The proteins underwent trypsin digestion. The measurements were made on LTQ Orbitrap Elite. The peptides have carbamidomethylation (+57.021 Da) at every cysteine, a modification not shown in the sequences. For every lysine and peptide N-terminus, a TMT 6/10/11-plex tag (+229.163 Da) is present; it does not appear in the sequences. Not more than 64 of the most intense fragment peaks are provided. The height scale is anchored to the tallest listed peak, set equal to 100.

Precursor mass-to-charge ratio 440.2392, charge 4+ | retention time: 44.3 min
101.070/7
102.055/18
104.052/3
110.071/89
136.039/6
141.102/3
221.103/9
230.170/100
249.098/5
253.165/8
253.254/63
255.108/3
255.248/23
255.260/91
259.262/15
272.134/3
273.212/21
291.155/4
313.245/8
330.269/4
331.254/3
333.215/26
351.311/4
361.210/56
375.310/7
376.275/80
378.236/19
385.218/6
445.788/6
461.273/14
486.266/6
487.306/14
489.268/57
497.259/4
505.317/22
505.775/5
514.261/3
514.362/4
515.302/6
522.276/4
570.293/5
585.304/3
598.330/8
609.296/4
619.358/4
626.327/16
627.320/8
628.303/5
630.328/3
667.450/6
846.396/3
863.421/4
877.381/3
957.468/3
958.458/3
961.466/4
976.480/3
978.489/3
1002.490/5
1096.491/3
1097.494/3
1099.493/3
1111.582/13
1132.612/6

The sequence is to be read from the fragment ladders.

The 4+ precursor ion, m/z 440.2392, has neutral mass 1756.928 Da.

Starting from water plus a proton (19.018), the y series reads from the C-terminus:
y1 376.275: +357.257 = K(+229.16)
y2 505.317: +129.042 = E
y3 619.358: +114.041 = N
y5 863.421: +244.063 = a gap that may be D + E (this step gives no order)
y7 1132.612: +269.191 = a gap that may be L/I + R (this step gives no order)
From: last y ion; to: whole peptide (MH+); difference: 625.32 = an open gap

Starting from a proton (1.007), the b series reads from the N-terminus:
b1 361.210: +360.203 = M with the terminal +229.16
b2 489.268: +128.058 = Q
b3 626.327: +137.059 = H

These singly charged ions give only part of the sequence: MQH[gap 269.191][gap 244.063]NEK.

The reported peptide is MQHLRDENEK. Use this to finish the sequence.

269.191 Da is LR, whose residues add up to 269.185.
244.063 Da is DE, whose residues add up to 244.070.
The peptide's calculated mass is 1756.930 Da.

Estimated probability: 99%
Fragment matches:
ion	m/z
y1 +K	376.275
y2 +E	505.317
y2^2+	253.165
y3 +N	619.358
y5 +DE	863.421
y7 +LR	1132.612
b1 +M	361.210
b2 +Q	489.268
b3 +H	626.327
b6^2+ +LRD	505.775
b7^2+ +E	570.293
b8^2+ +N	627.320
y2-H2O	487.306
y5-NH3	846.396
b3-NH3	609.296
b6-NH3^2+	497.259
a1	333.215
a2	461.273
a3	598.330
internal-RD	272.134
internal-LRD	385.218
internal-LRDE	514.261
internal-HLRD	522.276
Imm-Q	101.070
Imm-E	102.055
Imm-M	104.052
Imm-H	110.071
whole tag	230.170